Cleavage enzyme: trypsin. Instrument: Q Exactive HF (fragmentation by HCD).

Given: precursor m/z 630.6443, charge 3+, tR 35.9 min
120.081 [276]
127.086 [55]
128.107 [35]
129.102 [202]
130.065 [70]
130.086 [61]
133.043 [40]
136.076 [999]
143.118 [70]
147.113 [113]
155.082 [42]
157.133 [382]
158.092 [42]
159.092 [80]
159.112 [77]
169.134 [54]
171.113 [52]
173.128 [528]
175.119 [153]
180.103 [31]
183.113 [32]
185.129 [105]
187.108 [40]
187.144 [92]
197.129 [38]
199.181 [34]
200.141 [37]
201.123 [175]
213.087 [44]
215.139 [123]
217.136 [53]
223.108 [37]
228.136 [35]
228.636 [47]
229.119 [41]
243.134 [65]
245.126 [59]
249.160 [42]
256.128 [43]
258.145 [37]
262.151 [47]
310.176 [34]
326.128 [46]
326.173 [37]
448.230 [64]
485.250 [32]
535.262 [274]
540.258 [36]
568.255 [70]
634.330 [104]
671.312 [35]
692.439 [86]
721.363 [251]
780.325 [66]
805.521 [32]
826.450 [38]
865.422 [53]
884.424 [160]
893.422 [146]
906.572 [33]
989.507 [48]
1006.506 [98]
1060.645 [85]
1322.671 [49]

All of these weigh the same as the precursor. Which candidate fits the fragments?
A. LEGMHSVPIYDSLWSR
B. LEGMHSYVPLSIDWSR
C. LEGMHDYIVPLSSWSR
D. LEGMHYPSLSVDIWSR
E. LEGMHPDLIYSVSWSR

LEGMHPDLIYSVSWSR, labeled E. For the b and y ions, the match counts are 6 for A, 6 for B, 7 for C, 6 for D and 12 for E.

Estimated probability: 99%
Identified fragments: Imm-Y = 136.076, y4 = 535.262, y6 = 721.363, int. DL-CO = 201.123, y7 = 884.424, y1 = 175.119, b8 = 893.422, a2 = 215.139, y5 = 634.330, b9 = 1006.506, Imm-W = 159.092, int. SV-CO = 159.112, b5 = 568.255, b2 = 243.134, y3 = 448.230, y2-NH3 = 245.126, a8 = 865.422, y11 = 1322.671, y2 = 262.151, int. GMH = 326.128, int. PD = 213.087, y1-NH3 = 158.092, int. DL = 229.119, int. SV = 187.108, int. PDL = 326.173, a5 = 540.258